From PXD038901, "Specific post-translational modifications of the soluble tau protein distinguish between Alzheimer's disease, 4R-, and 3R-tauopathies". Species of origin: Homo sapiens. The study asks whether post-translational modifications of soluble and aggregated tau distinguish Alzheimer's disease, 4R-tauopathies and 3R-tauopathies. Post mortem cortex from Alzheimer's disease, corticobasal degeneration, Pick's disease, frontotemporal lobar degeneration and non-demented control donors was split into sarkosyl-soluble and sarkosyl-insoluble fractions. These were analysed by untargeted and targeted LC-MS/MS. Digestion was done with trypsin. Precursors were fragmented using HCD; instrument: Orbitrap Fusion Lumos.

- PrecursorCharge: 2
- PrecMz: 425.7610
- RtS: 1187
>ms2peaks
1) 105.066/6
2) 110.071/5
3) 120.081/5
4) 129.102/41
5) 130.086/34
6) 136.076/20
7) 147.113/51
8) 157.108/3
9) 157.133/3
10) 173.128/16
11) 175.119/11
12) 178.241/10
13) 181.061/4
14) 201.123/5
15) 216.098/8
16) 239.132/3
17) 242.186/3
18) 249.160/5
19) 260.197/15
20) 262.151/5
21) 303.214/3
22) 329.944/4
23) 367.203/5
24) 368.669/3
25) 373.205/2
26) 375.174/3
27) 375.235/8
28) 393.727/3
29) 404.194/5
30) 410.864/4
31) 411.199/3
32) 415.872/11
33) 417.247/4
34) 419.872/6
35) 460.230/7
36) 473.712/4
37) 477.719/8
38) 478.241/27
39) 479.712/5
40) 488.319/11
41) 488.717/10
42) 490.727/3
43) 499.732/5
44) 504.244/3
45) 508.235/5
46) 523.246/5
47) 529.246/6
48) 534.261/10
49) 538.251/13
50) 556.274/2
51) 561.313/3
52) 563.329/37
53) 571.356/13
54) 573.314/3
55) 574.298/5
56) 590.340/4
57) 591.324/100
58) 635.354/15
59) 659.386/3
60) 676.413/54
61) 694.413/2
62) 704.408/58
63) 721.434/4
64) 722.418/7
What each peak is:
147.113,y1
260.197,y2
694.413,y6
478.241,b4
591.324,b5
704.408,b6
129.102,y1-H2O
130.086,y1-NH3
242.186,y2-H2O
460.230,b4-H2O
573.314,b5-H2O
574.298,b5-NH3
563.329,a5
676.413,a6
417.247,prec-NH3 2+
173.128,SL-CO internal
201.123,SL internal
136.076,imm Y
Rank 1: RYASLLK
Confidence in the match: good, 95%
PTMs: none
Cleavages seen: 4 of 6
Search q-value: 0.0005
Measured neutral mass: 849.507 Da
Residues whose order the peaks leave open: Y2-S4